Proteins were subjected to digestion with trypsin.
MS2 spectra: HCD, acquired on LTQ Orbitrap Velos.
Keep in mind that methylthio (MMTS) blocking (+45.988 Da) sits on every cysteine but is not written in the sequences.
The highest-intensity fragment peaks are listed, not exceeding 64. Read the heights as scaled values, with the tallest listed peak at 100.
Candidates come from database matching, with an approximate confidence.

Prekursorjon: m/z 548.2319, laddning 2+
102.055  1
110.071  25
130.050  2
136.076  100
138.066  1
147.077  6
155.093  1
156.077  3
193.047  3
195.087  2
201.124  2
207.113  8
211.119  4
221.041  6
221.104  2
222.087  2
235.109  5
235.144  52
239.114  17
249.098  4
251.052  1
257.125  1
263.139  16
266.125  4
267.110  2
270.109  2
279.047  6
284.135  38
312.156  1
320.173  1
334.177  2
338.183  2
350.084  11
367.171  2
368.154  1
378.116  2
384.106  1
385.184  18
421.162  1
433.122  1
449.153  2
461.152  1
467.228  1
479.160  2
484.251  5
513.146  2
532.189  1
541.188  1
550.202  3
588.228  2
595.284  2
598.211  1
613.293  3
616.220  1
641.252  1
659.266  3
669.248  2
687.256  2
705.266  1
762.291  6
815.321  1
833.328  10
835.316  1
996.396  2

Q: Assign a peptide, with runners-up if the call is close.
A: VYACEVTHQ (99%)

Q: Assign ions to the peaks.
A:
102.055 → imm(E)
110.071 → imm(H)
130.050 → y1-NH3+
136.076 → imm(Y)
147.077 → y1+
193.047 → internal-AC-CO
201.124 → internal-VT
207.113 → internal-YA-CO
211.119 → internal-TH-CO
221.041 → internal-AC
221.104 → internal-TH-H2O
235.109 → internal-YA
235.144 → a2+
239.114 → internal-TH
251.052 → internal-CE-CO
263.139 → b2+
266.125 → y2-H2O+
267.110 → y2-NH3+
279.047 → internal-CE
284.135 → y2+
320.173 → internal-VTH-H2O
334.177 → b3+
338.183 → internal-VTH
350.084 → internal-ACE
367.171 → y3-H2O+
368.154 → y3-NH3+
378.116 → internal-CEV
384.106 → internal-YAC
385.184 → y3+
449.153 → internal-ACEV
467.228 → y4-NH3+
479.160 → internal-CEVT
484.251 → y4+
513.146 → internal-YACE
595.284 → y5-H2O+
613.293 → y5+
762.291 → y6+
815.321 → y7-H2O+
833.328 → y7+
996.396 → y8+

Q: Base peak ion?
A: m/z 136.076 corresponds to imm(Y), i.e. the immonium ion of tyrosine.

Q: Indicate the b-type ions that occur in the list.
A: b2 and b3.

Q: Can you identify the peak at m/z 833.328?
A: What appears at m/z 833.328 is y7+, namely the last 7 residues (ACEVTHQ), charge 1+.

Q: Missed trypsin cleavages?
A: No site was missed.